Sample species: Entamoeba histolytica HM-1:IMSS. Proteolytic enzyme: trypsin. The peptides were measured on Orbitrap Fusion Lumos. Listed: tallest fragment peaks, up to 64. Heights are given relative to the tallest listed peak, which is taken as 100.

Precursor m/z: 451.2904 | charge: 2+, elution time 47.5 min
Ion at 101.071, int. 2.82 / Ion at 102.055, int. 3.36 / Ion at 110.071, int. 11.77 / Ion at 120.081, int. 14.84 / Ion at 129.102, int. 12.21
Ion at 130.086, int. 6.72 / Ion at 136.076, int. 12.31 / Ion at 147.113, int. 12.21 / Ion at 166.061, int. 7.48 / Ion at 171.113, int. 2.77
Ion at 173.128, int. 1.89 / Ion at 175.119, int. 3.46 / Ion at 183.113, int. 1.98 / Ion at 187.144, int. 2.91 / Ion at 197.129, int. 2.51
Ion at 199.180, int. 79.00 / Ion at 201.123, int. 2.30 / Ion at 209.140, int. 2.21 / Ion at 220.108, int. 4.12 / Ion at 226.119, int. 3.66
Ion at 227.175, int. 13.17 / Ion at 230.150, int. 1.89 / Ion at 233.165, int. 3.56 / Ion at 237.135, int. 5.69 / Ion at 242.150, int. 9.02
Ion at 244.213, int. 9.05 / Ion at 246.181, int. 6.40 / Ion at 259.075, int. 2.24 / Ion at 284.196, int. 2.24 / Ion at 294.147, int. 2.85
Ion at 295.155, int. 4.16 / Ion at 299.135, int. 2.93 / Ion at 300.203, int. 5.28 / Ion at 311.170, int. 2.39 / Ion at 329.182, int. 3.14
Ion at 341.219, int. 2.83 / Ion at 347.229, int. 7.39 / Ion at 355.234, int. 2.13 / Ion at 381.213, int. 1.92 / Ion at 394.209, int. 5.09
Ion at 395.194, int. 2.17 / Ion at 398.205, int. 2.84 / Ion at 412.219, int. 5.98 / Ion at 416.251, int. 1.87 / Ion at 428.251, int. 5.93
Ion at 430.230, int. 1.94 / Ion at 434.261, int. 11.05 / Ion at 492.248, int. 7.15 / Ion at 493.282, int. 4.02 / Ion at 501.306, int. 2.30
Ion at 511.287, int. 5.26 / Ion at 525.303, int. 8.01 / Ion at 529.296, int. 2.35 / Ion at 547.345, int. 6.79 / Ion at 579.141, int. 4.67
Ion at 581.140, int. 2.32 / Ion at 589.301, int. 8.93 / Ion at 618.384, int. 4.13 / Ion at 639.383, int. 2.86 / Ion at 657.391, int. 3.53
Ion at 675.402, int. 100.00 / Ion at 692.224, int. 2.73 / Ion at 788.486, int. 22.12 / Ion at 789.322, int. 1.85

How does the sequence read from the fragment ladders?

Converting the precursor at m/z 451.2904 (2+) to neutral mass gives 900.566 Da.

y series (read from the C-terminus; start 19.018, water plus a proton):
y1 147.113: +128.095 = K
y2 246.181: +99.068 = V
y3 347.229: +101.048 = T
y4 434.261: +87.032 = S
y5 547.345: +113.084 = L/I
y6 618.384: +71.039 = A
y7 675.402: +57.018 = G
y8 788.486: +113.084 = L/I
Subtracting the last y ion from MH+: 113.09 = L/I

We read the b series from the N-terminus, starting from a proton (1.007):
b2 227.175: +226.168 = possibly L/I + L/I
b3 284.196: +57.021 = G
b4 355.234: +71.038 = A

The assignment is IIGALSTVK, and calculation gives its mass as 900.564 Da. Caveat: nothing in these steps tells L from I.

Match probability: 99%
Peak identities: y1-H2O = 129.102, y1-NH3 = 130.086, y1 = 147.113, int IG = 171.113, int LS-CO = 173.128, int LS-H2O = 183.113, a2 = 199.180, int LS = 201.123, b2 = 227.175, int IGA = 242.150, y2 = 246.181, b3 = 284.196, int GALS = 329.182, y3 = 347.229, b4 = 355.234, y4-H2O = 416.251, y4 = 434.261, y5 = 547.345, y6 = 618.384, y7-H2O = 657.391, y7 = 675.402, y8 = 788.486